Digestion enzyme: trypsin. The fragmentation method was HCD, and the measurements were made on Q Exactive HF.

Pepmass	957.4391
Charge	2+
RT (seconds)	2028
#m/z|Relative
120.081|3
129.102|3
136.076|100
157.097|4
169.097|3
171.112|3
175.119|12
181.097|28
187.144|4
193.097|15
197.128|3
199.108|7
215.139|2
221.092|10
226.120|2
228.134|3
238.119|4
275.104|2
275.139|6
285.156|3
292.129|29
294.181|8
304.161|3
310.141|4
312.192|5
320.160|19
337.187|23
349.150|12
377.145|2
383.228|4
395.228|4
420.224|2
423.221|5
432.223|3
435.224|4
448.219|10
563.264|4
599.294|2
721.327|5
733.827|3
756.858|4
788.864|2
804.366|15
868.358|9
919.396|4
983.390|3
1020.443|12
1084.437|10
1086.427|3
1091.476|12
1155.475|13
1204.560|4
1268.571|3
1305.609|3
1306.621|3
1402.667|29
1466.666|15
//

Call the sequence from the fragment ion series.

From precursor m/z 957.4391 and charge 2+, the neutral mass comes to 1912.864 Da.

Series: y; read from: C-terminus; start: water plus a proton (19.018):
y1 175.119: +156.101 = R
y2 304.161: +129.042 = E
y3 432.223: +128.062 = Q
y4 563.264: +131.041 = M
y6 721.327: +158.063 = possibly A + S, or G + T (order not shown)
y7 868.358: +147.031 = M(+15.99)
y8 983.390: +115.032 = D
y9 1084.437: +101.047 = T
y10 1155.475: +71.038 = A
y11 1268.571: +113.096 = L/I
y13 1466.666: +198.095 = possibly P + T (order not shown)
Last y ion to whole peptide (MH+): 447.20 = an unassigned stretch

b ladder, starting at 1.007 for a proton, read from the N-terminus:
b? 157.097: +156.090 = possibly R, or G + V (order not shown)
b? 320.160: +163.063 = Y
b? 448.219: +128.059 = Q

The steps fix <gap 156.090>YQ<gap 198.095>LATDM[Oxidation]<gap 158.063>MQER, where a mass stands for residues that they leave open. I and L are not distinguished.

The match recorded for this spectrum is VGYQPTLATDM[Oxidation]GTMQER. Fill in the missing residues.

VG accounts for the 156.090 gap (calc. 156.090).
PT accounts for the 198.095 gap (calc. 198.100).
GT accounts for the 158.063 gap (calc. 158.069).
Calculated mass 1912.866 Da; observed 1912.864 Da.

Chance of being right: 99%
Peak identities:
- 129.10: a2
- 136.08: imm(Y)
- 157.10: b2
- 171.11: internal-PT-CO
- 175.12: y1
- 181.10: internal-PT-H2O
- 187.14: internal-TL-CO
- 193.10: internal-GY-CO
- 197.13: internal-TL-H2O
- 199.11: internal-PT
- 215.14: internal-TL
- 221.09: internal-GY
- 226.12: internal-QP
- 292.13: internal-YQ
- 294.18: internal-PTL-H2O
- 304.16: y2
- 312.19: internal-PTL
- 320.16: b3
- 349.15: internal-GYQ
- 383.23: internal-PTLA
- 420.22: a4
- 432.22: y3
- 448.22: b4
- 563.26: y4
- 721.33: y6
- 733.83: y13++
- 788.86: y14-H2O++
- 804.37: y7-CH4SO
- 868.36: y7
- 919.40: y8-CH4SO
- 983.39: y8
- 1020.44: y9-CH4SO
- 1084.44: y9
- 1091.48: y10-CH4SO
- 1155.48: y10
- 1204.56: y11-CH4SO
- 1268.57: y11
- 1305.61: y12-CH4SO
- 1306.62: y12-CH4SO isotope
- 1402.67: y13-CH4SO
- 1466.67: y13